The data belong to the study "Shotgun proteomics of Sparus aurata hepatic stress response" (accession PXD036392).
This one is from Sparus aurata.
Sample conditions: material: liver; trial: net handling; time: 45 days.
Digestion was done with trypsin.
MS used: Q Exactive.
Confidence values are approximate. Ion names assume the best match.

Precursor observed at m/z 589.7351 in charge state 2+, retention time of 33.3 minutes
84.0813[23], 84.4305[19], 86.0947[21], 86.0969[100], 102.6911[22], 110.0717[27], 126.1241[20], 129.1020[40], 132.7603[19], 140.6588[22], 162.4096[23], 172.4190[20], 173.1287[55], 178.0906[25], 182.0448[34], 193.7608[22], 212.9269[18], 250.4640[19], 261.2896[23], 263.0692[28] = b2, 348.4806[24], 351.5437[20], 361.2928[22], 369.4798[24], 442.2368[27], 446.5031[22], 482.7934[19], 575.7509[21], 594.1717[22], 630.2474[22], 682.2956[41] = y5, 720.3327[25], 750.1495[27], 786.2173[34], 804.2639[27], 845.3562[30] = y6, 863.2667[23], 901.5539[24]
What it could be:
* DM[Oxidation]AYC[Carbamidomethyl]PYSR, 90%
Modifications: oxidation on M2 and carbamidomethylation on C5 | Formula: C49H71N13O17S2 | Monoisotopic mass: 1177.4532 Da | Matched intensity: 10% | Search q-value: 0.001 | Protein: Cytidine deaminase (zgc:103586, A0A671UIU3) | Location: 17-25